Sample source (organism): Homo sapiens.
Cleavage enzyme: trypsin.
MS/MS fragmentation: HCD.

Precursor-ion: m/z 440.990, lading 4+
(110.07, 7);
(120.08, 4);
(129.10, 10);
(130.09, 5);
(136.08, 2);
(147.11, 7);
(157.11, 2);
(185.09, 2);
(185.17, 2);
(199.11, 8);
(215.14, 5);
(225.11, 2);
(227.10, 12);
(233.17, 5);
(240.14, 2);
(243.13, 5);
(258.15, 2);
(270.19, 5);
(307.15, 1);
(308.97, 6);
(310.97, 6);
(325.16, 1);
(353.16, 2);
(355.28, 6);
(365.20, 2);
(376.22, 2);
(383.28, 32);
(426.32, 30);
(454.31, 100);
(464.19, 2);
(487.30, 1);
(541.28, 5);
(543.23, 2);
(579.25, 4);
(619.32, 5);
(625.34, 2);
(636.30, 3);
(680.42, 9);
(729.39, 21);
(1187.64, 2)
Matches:
* RLLAPEAGSHPQQTQK | very likely, 90%
Chemical formula: C75H125N25O24
Calculated mass: 1759.9329 Da
Matched intensity: 82%
Organism: Homo sapiens
Neutral mass: 1759.931 Da
Annotated peaks:
(110.07, 7) = immonium H;
(120.08, 4) = ?;
(129.10, 10) = y1-H2O;
(130.09, 5) = y1-NH3;
(136.08, 2) = ?;
(147.11, 7) = y1;
(157.11, 2) = ?;
(185.09, 2) = ?;
(185.17, 2) = ?;
(199.11, 8) = internal PE-CO;
(215.14, 5) = ?;
(225.11, 2) = ?;
(227.10, 12) = internal PE;
(233.17, 5) = ?;
(240.14, 2) = ?;
(243.13, 5) = ?;
(258.15, 2) = y2-NH3;
(270.19, 5) = b2;
(307.15, 1) = ?;
(308.97, 6) = ?;
(310.97, 6) = ?;
(325.16, 1) = ?;
(353.16, 2) = internal AGSH;
(355.28, 6) = a3;
(365.20, 2) = y6^2;
(376.22, 2) = y3;
(383.28, 32) = b3;
(426.32, 30) = a4;
(454.31, 100) = b4;
(464.19, 2) = ?;
(487.30, 1) = ?;
(541.28, 5) = y10^2;
(543.23, 2) = ?;
(579.25, 4) = internal PEAGSH;
(619.32, 5) = ?;
(625.34, 2) = ?;
(636.30, 3) = ?;
(680.42, 9) = b6;
(729.39, 21) = y6;
(1187.64, 2) = ?